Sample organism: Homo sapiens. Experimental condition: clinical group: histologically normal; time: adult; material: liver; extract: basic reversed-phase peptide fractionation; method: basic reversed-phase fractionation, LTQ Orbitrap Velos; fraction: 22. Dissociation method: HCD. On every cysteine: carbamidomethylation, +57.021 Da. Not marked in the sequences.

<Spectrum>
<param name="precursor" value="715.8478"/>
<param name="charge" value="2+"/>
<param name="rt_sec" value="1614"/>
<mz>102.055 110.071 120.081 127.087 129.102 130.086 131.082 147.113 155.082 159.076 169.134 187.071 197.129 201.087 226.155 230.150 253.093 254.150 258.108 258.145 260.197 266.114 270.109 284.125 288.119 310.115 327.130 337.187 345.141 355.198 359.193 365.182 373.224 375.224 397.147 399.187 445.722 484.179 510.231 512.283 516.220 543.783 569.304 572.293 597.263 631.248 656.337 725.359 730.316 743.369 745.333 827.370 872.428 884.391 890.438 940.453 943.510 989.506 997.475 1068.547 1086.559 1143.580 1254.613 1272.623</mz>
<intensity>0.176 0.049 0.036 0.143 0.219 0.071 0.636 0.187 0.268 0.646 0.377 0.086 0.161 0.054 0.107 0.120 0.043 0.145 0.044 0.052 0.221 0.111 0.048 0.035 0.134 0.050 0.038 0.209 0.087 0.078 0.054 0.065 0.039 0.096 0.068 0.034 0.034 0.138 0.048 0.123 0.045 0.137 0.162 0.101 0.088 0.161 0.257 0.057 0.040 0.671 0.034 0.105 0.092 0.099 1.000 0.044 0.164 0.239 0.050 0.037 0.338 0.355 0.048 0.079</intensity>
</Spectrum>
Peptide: SAEGPVFSSGHDLK
ID confidence: 99%
Other contenders: none
PTMs: none; Molecular formula: C62H95N17O22; Monoisotopic mass: 1429.6838 Da; Share of listed intensity explained: 82%; Protein match: Enoyl-CoA hydratase domain-containing protein 3, mitochondrial (ECHDC3, Q96DC8); Protein positions: 97-110
Fragment annotation: 890.438 y8, 743.369 y7, 159.076 b2, 131.082 a2, 169.134 int. PV-CO, 1143.580 y11, 1086.559 y10, 155.082 int. GP, 656.337 y6, 989.506 y9, 260.197 y2, 129.102 y1-H2O, 147.113 y1, 102.055 imm. E, 569.304 y5, 197.129 int. PV, 254.150 int. GPV, 127.087 int. GP-CO, 543.783 y10 2+, 288.119 b3, 512.283 y4, 266.114 int. EGP-H2O, 572.293 y11 2+, 375.224 y3, 872.428 y8-H2O, 345.141 b4, 187.071 int. EG, 1272.623 y12, 130.086 y1-NH3, 397.147 int. SGHD, 725.359 y7-H2O, 201.087 int. AE, 310.115 int. GHD, 110.071 imm. H, 1254.613 y12-H2O, 270.109 b3-H2O, 258.108 int. AEG, 253.093 int. HD, 327.130 b4-H2O, 1068.547 y10-H2O, 120.081 imm. F, 284.125 int. EGP, 445.722 y8 2+